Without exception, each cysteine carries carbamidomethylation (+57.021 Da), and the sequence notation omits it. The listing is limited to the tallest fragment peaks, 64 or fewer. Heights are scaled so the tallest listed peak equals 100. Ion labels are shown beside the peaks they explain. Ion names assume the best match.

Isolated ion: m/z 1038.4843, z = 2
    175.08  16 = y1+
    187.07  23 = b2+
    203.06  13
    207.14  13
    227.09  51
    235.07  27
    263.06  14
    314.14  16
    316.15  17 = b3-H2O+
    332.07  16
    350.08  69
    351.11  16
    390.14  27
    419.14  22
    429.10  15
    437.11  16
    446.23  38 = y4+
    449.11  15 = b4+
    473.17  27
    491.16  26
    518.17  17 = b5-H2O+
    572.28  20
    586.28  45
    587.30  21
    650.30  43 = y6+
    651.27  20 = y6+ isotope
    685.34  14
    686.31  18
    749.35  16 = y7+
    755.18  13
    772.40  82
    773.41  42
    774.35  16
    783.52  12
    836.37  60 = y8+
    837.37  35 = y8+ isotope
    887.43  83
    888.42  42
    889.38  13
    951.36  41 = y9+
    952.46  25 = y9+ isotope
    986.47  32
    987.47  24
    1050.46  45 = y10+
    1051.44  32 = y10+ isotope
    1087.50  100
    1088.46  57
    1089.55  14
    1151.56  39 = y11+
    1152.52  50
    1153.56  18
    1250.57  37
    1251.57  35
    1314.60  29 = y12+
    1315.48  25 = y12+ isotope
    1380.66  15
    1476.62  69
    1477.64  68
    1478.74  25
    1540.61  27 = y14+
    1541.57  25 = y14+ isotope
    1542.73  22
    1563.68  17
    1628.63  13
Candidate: VSFDSPEYTVDSVGM[Oxidation]GTLR [very high]
Calculated mass: 2074.9517 Da
Precursor error: +1.1 ppm
Explained intensity: 30%
Backbone bonds with an ion: 12 of 18
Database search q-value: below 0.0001
Protein's organism: Trichodesmium erythraeum
Neutral mass: 2074.954 Da

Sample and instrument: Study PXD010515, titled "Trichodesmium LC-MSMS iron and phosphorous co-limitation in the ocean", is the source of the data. Organism(s): Trichodesmium erythraeum IMS101. Protease: trypsin. Spectra were acquired on Orbitrap Fusion. Fragment tolerance: 0.5 m/z.